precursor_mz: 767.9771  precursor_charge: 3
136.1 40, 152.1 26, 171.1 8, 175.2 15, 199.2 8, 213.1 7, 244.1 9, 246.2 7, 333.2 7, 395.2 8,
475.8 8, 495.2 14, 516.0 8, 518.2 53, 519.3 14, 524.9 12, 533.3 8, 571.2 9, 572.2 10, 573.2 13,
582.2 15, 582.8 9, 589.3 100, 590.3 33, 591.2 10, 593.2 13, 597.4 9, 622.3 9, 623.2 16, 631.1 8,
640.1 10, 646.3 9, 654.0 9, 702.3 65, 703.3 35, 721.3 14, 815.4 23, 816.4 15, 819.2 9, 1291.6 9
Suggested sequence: SRT(ph)S(ph)VQT(ph)EDDQLIAGQSAR
Confidence: leaning
Runners-up: S(ph)RTS(ph)VQT(ph)EDDQLIAGQSAR [doubtful]; S(ph)RT(ph)SVQT(ph)EDDQLIAGQSAR [doubtful]
Observed mass: 2300.909 Da
What each peak is for the first candidate:
ion	m/z
y1	175.2
y2	246.2
y3	333.2
y5	518.2
y6	589.3
y7	702.3
y8	815.4
b2	244.1
b3^2	213.1
b6	819.2
y6-18	571.2
y6-17	572.2
b5-98	593.2
b6-98	721.3
b8-98^2	516.0
b10-98^2	631.1
y5 isotope	519.3
y6 isotope	590.3
y7 isotope	703.3
y8 isotope	816.4

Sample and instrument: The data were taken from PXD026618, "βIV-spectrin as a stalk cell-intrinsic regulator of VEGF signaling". The sample was taken from Mus musculus. The sample: material: endothelial cells; extract: phosphopeptide enrichment, TiO2. Measurements were performed with Orbitrap Fusion Lumos as the instrument. Fragment m/z values are accurate only to about 0.5.